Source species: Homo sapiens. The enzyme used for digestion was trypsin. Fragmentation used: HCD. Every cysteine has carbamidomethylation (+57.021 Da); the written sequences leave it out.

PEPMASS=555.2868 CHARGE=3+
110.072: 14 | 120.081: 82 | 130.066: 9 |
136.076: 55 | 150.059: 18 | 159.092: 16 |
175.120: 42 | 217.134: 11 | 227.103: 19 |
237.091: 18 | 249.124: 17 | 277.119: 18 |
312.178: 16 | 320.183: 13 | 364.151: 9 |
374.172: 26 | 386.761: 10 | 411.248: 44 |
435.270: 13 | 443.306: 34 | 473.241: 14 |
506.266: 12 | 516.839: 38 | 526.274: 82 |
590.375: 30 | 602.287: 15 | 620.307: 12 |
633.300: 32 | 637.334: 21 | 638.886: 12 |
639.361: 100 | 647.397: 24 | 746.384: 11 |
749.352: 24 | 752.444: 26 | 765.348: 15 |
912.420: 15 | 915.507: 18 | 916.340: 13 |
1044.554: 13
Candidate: FPEFVQ(+0.98)YLLDVHR
Est. probability: 99%
Also possible: nothing close
Chemical formula: C80H114N18O21; Calculated mass: 1662.8406 Da; Mass error: -1.2 ppm; Bonds covered: 10 of 12; Observed mass: 1662.839 Da
Annotation: H immonium 110.07; F immonium 120.08; Y immonium 136.08; y1 175.12; a2 217.13; int. PE 227.10; int. EF-CO 249.12; int. EF 277.12; y2 312.18; y5^2 320.18; b3 374.17; y3 411.25; int. PEFV 473.24; y12^3 506.27; y4 526.27; int. PEFVQ(+0.98) 602.29; b5 620.31; y10-NH3^2 637.33; y5 639.36; b6 749.35; y6 752.44; int. PEFVQ(+0.98)Y 765.35; b7 912.42; y7 915.51; y8 1044.55